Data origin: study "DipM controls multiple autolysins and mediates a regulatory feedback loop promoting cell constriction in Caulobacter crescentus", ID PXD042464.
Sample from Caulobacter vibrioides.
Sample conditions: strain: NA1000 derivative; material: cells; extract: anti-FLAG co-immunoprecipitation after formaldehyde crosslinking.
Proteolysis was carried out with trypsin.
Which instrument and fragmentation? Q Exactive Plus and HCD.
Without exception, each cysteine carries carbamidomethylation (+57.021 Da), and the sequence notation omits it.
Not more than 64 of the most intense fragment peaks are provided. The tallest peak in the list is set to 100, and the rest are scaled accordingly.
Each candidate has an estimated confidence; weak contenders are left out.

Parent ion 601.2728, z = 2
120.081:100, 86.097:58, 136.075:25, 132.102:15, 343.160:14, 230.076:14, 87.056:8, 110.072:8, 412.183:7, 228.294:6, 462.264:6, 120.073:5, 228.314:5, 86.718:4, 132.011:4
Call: NDLSYSENFL
ID confidence: toss-up
Fragment matches:
86.097 → imm(L/I)
87.056 → a1+
120.081 → imm(F)
132.102 → y1+
136.075 → imm(Y)
230.076 → b2+
343.160 → b3+
412.183 → b4-H2O+